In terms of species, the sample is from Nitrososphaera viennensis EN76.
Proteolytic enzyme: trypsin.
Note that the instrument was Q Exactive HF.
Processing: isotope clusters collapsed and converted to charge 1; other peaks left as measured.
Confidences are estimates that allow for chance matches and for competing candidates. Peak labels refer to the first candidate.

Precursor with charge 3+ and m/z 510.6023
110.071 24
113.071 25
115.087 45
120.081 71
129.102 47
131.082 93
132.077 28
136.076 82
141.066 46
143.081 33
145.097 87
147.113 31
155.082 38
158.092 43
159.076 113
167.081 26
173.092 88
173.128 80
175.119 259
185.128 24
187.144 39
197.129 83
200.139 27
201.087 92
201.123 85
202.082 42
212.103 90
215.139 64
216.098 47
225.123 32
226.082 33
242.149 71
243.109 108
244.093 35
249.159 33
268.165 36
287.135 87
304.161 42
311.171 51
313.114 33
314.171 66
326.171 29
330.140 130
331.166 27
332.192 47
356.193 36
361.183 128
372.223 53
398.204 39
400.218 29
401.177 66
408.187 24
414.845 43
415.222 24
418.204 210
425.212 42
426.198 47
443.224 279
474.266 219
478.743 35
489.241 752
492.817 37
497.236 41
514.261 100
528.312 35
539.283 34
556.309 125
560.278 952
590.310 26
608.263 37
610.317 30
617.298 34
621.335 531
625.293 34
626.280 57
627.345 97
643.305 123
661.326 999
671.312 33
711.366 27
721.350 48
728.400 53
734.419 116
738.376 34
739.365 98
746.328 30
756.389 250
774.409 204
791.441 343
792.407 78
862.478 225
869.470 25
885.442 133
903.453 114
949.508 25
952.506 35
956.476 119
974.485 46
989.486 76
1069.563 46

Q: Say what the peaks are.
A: y1 +R (175.119), y2 +E (304.161), y3 +N (418.204), y4 +A (489.241), y5 +A (560.278), y6 +T (661.326), y6^2 (331.166), y7 +L (774.409), y8 +E (903.453), y9 +A (974.485), b2 +IS (201.123), b4 +NQ (443.224), b5 +L (556.309), b6 +A (627.345), b7 +E (756.389), b8 +L (869.470), y1-NH3 (158.092), y2-NH3 (287.135), y3-NH3 (401.177), y8-H2O (885.442), y9-H2O (956.476), y9-H2O^2 (478.743), y10-H2O (1069.563), b4-H2O (425.212), b4-NH3 (426.198), b5-NH3 (539.283), b6-NH3 (610.317), b7-H2O (738.376), b7-NH3 (739.365), b9-H2O (952.506), a2 (173.128), a5 (528.312), internal-AA-CO (115.087), internal-AA (143.081), internal-TA-CO (145.097), internal-TA-H2O (155.082), internal-TA (173.092), internal-LA (185.128), internal-LT-CO (187.144), internal-LT-H2O (197.129), internal-AE (201.087), internal-SN (202.082), internal-LT (215.139), internal-NE-CO (216.098), internal-NE-H2O (226.082), internal-QL (242.149), internal-NQ (243.109), internal-NE (244.093), internal-LAE (314.171), internal-SNQ (330.140), internal-NQL (356.193)

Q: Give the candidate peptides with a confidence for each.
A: ISNQLAELTAANER - confident

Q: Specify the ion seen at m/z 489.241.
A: At m/z 489.241 the ion is y4, which denotes the last 4 residues (ANER), charge 1+.

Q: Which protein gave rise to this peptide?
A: histidine kinase (NVIE_001040, A0A060HFY7), residues 350 to 363.

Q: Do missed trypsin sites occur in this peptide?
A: Count: 0.

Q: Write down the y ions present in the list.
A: y1, y2, y3, y4, y5, y6, y7, y8 and y9.